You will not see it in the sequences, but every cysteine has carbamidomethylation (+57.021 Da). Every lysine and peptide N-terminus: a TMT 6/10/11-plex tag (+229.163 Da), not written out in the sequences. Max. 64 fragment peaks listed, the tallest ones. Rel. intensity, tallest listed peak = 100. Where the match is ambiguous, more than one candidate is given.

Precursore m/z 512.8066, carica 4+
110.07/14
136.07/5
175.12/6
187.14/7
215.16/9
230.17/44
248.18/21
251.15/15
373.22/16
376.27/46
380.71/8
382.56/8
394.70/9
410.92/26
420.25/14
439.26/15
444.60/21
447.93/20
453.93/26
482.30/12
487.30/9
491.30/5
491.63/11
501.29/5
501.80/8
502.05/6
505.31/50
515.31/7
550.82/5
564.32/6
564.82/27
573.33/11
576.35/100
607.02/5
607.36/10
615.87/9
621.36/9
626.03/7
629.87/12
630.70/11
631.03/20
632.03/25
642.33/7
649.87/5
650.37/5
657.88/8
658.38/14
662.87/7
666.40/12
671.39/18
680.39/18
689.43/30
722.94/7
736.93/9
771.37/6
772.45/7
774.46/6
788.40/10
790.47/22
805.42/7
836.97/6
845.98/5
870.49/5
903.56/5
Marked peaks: y1 +K 376.27 | y2 +E 505.31 | y3 +A 576.35 | y4 +I 689.43 | y5 +T 790.47 | y6 +L 903.56 | y10 2+ 774.46 | b2 +RD 501.29 | b2 2+ 251.15 | b5 +TGE 788.40 | b5 2+ 394.70 | b6 2+ +K 573.33 | b6 3+ 382.56 | b7 2+ +L 629.87 | b7 3+ 420.25 | b8 2+ +T 680.39 | b8 3+ 453.93 | b9 2+ +I 736.93 | b9 3+ 491.63 | b10 2+ +A 772.45 | b10 3+ 515.31 | b11 2+ +E 836.97 | y2-H2O 487.30 | b4-NH3 642.33 | b5-NH3 771.37 | b6-H2O 2+ 564.32 | b6-NH3 2+ 564.82 | b7-NH3 2+ 621.36 | b8-H2O 2+ 671.39 | tag ion 230.17
Peptide call: RDTGEKLTIAEK (almost certain)
Mods: only the fixed ones | Elemental formula: C81[13C]12H161N20[15N]3O27 | Monoisotopic mass: 2047.2246 Da | Explained intensity: 60% | Cleavages seen: 8 of 11 | Precursor neutral mass: 2047.197 Da

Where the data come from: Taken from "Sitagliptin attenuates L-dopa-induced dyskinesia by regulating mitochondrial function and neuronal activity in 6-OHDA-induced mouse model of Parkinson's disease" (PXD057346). Sample organism: Mus musculus. Conditions of this sample: run type: fraction series; material: striatum; mixed conditions: vehicle + L-dopa and sitagliptin + L-dopa; fraction: fraction 01. Protease: trypsin. MS/MS on Orbitrap Exploris 240, fragmentation by HCD.